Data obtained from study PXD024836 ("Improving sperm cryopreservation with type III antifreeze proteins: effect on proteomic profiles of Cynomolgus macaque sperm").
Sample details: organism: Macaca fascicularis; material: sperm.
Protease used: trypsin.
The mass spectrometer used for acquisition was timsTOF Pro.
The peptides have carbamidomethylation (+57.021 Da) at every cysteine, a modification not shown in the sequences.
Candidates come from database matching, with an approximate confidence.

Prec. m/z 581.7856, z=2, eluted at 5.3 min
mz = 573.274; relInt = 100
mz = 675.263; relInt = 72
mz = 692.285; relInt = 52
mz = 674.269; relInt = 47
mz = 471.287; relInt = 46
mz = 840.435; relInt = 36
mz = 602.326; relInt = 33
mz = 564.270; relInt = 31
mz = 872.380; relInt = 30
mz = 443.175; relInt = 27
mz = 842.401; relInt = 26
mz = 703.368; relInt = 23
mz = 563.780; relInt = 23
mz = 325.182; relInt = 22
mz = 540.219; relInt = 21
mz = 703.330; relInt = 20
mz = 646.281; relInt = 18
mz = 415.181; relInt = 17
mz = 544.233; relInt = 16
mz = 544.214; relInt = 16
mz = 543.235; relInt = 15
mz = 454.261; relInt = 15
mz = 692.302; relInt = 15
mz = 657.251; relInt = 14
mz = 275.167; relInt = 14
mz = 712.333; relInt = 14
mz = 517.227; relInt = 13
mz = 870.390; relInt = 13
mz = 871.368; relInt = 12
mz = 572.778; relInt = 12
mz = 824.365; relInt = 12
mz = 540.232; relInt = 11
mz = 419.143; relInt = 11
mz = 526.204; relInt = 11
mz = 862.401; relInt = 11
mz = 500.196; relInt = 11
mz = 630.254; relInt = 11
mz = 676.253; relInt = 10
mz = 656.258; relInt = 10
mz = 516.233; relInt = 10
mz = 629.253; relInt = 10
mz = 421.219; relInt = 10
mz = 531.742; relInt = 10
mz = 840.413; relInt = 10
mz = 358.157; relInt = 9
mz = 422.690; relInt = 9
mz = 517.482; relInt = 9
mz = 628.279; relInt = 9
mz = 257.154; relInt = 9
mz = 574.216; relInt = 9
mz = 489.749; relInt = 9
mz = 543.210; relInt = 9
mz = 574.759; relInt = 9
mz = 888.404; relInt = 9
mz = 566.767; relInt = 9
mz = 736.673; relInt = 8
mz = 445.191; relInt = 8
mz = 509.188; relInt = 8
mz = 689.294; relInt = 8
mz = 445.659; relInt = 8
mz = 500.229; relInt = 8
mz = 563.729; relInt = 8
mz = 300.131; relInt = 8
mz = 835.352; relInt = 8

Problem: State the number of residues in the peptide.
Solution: 10 residues long.

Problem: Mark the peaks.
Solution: 275.167 -> y(2) +QK; 471.287 -> y(4) +PV; 602.326 -> y(5) +M; 703.368 -> y(6) +T; 840.435 -> y(7) +H; 692.285 -> b(6); 888.404 -> b(8) +PV; 454.261 -> y(4)-NH3; 443.175 -> b(4)-NH3; 543.235 -> b(5)-H2O; 544.214 -> b(5)-NH3; 674.269 -> b(6)-H2O; 675.263 -> b(6)-NH3; 870.390 -> b(8)-H2O; 572.778 -> precursor-H2O^2; 573.274 -> precursor-NH3^2; 325.182 -> int(PVQ)

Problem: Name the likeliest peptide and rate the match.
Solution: QGHHTMPVQK
Conf.: confident

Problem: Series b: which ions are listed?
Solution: b6 and b8.

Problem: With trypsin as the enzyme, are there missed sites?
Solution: The peptide contains none.